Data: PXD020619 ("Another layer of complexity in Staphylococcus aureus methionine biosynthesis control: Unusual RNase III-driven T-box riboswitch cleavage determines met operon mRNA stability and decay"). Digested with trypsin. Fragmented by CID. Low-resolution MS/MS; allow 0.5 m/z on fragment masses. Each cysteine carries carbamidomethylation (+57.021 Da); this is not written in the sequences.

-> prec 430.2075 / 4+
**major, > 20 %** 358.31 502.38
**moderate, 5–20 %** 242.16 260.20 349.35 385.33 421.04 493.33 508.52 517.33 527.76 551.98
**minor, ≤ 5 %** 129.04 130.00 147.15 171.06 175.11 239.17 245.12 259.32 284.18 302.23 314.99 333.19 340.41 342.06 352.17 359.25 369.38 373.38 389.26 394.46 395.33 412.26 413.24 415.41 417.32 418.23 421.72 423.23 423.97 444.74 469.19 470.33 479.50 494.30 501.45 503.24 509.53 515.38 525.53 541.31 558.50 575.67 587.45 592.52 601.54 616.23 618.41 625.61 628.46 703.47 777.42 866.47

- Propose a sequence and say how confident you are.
  HGGGCFSGKDPTKVDR
Confidence: 99%

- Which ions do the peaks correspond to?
  175.11	y1
358.31	y6^2+
389.26	y3
469.19	b5
470.33	b5 isotope
493.33	b10-H2O^2+
502.38	b10^2+
517.33	y4
551.98	y10^2+
616.23	b6
618.41	y5
625.61	y11^2+

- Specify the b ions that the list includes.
  b5, b6 and b10.